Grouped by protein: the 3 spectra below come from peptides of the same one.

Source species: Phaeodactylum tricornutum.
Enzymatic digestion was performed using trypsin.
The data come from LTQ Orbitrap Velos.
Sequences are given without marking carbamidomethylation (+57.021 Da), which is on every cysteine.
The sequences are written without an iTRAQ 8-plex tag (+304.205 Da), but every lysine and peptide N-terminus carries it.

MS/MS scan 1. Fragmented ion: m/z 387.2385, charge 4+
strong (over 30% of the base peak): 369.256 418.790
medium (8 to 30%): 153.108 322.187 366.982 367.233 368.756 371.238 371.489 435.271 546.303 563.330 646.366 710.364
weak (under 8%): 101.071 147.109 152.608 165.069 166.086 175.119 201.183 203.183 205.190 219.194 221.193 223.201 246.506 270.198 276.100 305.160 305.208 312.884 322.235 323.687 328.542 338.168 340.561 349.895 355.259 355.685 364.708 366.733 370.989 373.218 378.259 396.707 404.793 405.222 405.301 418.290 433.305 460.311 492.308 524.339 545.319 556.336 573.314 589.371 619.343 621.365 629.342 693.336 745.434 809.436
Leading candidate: KVM[+15.9949]QLFR
Confidence: very high, 99%
Could also be: none
Fragment annotation: 175.119 = y1; 322.187 = y2; 435.271 = y3; 563.330 = y4; 710.364 = y5; 355.685 = y5++; 809.436 = y6; 405.222 = y6++; 369.256 = b1++; 418.790 = b2++; 492.308 = b3++; 556.336 = b4++; 305.160 = y2-NH3; 545.319 = y4-H2O; 546.303 = y4-NH3; 646.366 = y5-CH4SO; 693.336 = y5-NH3; 323.687 = y5-CH4SO++; 745.434 = y6-CH4SO; 373.218 = y6-CH4SO++; 396.707 = y6-NH3++; 371.238 = precursor-CH4SO++++; 276.100 = M[+15.9949]Q internal; 101.071 = imm. Q; 371.489 = precursor-CH4SO++++ iso1

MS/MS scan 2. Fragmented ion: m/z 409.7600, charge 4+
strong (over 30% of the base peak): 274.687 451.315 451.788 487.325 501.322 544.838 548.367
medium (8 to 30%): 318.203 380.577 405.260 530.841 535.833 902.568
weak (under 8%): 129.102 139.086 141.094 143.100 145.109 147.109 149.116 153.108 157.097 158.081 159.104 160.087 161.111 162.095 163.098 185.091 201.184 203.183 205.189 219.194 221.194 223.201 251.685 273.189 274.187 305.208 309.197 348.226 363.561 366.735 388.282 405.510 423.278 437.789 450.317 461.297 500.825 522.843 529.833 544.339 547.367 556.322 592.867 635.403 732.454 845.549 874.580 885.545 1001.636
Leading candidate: IRGTIGVSPK
Confidence: high, 90%
Could also be: none
Fragment annotation: 451.315 = y1; 548.367 = y2; 274.687 = y2++; 635.403 = y3; 318.203 = y3++; 732.454 = b4; 366.735 = b4++; 845.549 = b5; 423.278 = b5++; 902.568 = b6; 451.788 = b6++; 1001.636 = b7; 501.322 = b7++; 544.838 = b8++; 309.197 = y3-H2O++; 885.545 = b6-NH3; 535.833 = b8-H2O++; 405.260 = precursor-H2O++++; 405.510 = precursor-NH3++++; 129.102 = GV-CO internal; 157.097 = GV internal; 185.091 = SP internal

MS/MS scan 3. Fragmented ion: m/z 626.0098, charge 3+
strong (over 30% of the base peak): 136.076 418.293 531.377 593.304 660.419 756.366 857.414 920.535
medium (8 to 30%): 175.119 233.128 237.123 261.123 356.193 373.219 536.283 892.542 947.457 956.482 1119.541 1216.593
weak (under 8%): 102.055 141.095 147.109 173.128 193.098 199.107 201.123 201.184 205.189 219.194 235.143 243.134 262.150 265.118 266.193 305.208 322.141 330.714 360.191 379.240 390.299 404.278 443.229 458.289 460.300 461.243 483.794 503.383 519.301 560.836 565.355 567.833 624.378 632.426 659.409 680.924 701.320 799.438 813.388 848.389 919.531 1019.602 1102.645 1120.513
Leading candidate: LIEPYVTYGYPTR
Confidence: very high, 99%
Could also be: none
Fragment annotation: 175.119 = y1; 373.219 = y3; 536.283 = y4; 593.304 = y5; 756.366 = y6; 857.414 = y7; 956.482 = y8; 1119.541 = y9; 1216.593 = y10; 418.293 = b1; 531.377 = b2; 660.419 = b3; 920.535 = b5; 1019.602 = b6; 356.193 = y3-NH3; 1102.645 = b7-H2O; 390.299 = a1; 503.383 = a2; 632.426 = a3; 892.542 = a5; 173.128 = VT-CO internal; 199.107 = PT internal; 201.123 = VT internal; 233.128 = PY-CO internal; 237.123 = TY-CO internal; 243.134 = IE internal; 261.123 = PY internal; 265.118 = TY internal; 322.141 = TYG internal; 360.191 = PYV internal; 102.055 = imm. E; 136.076 = imm. Y

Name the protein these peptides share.
60S ribosomal protein L7 (PTTT1_LOCUS23247, A0A8J9T5X0).

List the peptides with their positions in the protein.
IRGTIGVSPK (84-93), KVMQLFR (96-102), LIEPYVTYGYPTR (124-136).

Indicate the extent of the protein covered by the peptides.
They account for 30 of the protein's 239 residues (13%).